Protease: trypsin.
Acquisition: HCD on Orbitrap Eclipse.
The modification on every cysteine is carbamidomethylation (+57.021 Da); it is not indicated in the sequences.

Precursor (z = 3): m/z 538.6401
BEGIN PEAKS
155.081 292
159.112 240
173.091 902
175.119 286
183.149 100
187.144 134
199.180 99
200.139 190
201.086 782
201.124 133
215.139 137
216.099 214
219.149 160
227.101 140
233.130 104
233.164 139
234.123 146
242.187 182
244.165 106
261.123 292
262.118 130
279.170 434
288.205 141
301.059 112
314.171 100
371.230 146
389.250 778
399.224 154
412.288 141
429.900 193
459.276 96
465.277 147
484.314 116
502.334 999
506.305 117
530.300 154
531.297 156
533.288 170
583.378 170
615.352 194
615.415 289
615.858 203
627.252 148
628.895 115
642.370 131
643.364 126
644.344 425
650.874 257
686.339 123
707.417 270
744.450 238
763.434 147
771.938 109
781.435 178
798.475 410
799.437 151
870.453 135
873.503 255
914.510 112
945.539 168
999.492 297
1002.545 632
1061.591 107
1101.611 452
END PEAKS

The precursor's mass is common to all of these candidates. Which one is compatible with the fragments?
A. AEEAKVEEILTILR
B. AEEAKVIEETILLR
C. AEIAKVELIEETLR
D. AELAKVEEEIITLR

D, sequence AELAKVEEEIITLR. Matching b and y ions: 8 for A, 10 for B, 12 for C and 17 for D.

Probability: 99%
Explained peaks:
175.119 y1
288.205 y2
389.250 y3
502.334 y4
615.415 y5
744.450 y6
873.503 y7
1002.545 y8
1101.611 y9
615.352 y10²⁺
650.874 y11²⁺
707.417 y12²⁺
771.938 y13²⁺
201.086 b2
314.171 b3
870.453 b8
999.492 b9
642.370 y11-NH3²⁺
763.434 y13-NH3²⁺
173.091 a2
187.144 internal IT-CO
200.139 internal AK
215.139 internal IT
412.288 internal LAKV
615.858 y10²⁺+i